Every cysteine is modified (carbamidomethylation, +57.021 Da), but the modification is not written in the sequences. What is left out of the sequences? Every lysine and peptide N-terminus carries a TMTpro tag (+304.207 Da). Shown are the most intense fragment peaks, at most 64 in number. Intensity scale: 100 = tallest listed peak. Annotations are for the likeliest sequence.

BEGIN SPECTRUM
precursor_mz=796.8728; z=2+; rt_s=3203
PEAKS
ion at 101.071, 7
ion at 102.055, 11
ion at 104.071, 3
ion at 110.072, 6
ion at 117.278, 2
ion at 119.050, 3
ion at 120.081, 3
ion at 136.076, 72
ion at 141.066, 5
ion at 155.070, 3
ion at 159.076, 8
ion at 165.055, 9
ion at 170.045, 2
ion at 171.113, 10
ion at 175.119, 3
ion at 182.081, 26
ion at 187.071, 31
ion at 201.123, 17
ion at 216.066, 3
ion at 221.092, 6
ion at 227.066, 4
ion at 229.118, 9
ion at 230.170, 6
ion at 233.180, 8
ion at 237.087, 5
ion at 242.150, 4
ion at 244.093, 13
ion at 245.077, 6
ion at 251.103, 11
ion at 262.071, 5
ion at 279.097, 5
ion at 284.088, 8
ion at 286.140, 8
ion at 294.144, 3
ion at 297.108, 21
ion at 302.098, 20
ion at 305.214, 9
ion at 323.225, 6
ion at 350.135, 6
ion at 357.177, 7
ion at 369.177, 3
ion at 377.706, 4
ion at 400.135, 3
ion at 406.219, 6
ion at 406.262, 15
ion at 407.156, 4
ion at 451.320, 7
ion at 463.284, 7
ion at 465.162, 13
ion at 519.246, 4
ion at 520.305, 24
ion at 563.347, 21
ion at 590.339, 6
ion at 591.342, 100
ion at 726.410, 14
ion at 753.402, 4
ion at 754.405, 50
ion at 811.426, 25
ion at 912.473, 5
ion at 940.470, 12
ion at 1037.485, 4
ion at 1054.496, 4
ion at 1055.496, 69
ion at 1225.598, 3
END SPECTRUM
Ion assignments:
182.08  y1
297.11  y2
406.26  b1
463.28  b2
520.31  b3
591.34  b4
754.41  b5
811.43  b6
940.47  b7
1055.50  b8
1225.60  b10
279.10  y2-18
350.14  y3-18
407.16  y4-18
1037.49  b8-18
563.35  a4
726.41  a5
912.47  a7
159.08  internal GE-28
171.11  internal LG
187.07  internal GE
201.12  internal DL-28
221.09  internal YG
227.07  internal ED-18
229.12  internal DL
242.15  internal LGA
244.09  internal GAD
245.08  internal ED
284.09  internal GED-18
286.14  internal DLG
302.10  internal GED
357.18  internal DLGA
465.16  internal YGED
102.06  immonium E
136.08  immonium Y
305.21  whole tag
Top candidate: TGGAYGEDLGADY [0.99]
Modified residues: only the fixed ones | Molecular formula: C63[13C]7H102N14[15N]2O26 | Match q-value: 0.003 | Protein: Fatty acid synthase (FASN, P49327) | Position in protein: 2450-2462 | Organism: Homo sapiens | Observed mass: 1591.731 Da

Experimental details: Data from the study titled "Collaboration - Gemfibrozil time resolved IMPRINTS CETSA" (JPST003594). Sample from Homo sapiens. Protein cleavage by trypsin. How were the spectra acquired? On Q Exactive, using HCD.